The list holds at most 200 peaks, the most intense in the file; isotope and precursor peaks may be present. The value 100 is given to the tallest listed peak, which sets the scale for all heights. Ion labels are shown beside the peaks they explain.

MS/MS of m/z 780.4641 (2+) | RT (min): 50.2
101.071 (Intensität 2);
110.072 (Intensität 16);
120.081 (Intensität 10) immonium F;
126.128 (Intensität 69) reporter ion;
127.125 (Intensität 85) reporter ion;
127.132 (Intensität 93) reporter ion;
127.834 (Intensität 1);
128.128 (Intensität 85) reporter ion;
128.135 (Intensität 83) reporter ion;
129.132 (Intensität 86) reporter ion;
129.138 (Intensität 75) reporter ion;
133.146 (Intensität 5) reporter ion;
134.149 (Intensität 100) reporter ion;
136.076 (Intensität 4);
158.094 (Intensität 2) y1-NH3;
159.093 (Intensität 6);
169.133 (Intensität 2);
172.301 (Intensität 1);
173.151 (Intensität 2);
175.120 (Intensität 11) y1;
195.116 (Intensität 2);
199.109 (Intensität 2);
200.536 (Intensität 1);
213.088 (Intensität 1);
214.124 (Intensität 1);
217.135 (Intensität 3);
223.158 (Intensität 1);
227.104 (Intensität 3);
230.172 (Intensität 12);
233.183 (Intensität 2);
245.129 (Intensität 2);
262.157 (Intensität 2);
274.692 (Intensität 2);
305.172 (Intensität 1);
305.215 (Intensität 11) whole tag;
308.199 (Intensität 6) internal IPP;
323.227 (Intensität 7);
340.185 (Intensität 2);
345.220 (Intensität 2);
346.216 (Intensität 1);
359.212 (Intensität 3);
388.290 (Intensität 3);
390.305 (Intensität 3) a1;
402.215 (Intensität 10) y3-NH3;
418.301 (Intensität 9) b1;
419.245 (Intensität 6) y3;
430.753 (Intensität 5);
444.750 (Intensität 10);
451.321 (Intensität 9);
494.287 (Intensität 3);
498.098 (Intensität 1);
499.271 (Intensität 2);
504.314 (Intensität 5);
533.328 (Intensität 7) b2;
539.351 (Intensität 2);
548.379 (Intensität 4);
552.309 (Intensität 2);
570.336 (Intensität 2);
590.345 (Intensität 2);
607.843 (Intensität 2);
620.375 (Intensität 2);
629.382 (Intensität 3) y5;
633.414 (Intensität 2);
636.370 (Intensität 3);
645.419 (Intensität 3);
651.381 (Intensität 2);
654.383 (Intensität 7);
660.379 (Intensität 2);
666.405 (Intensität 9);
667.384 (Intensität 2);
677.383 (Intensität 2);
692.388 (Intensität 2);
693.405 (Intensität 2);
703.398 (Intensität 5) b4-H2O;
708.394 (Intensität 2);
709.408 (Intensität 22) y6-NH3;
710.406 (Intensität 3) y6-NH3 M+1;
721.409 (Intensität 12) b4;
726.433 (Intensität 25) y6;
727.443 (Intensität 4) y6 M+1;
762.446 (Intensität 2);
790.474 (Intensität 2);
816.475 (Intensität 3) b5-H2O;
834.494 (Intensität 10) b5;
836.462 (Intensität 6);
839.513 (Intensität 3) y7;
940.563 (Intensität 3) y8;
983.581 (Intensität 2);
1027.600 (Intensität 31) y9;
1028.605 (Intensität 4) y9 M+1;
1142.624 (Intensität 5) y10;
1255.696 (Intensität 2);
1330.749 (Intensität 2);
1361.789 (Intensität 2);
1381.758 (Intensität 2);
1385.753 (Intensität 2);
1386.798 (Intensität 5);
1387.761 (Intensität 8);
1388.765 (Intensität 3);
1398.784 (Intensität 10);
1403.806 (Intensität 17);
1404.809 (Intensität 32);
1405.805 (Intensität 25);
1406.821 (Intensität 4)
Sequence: [TMTpro]-LDSTIPPLPFR
Certainty: 99%
Elemental formula: C67[13C]7H119N15[15N]2O19 | Mass error: +5.9 ppm | Cleavages seen: 8 of 10 | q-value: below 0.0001 | Source protein: Fatty-acid amide hydrolase 1 (Faah, O08914) | Species: Mus musculus | Observed mass: 1558.914 Da

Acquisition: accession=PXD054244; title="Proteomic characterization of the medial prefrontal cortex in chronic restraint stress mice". Material from Mus musculus was analysed. The sample: material: medial prefrontal cortex. Peptides were generated by digestion with trypsin. The instrument used was Orbitrap Fusion Lumos.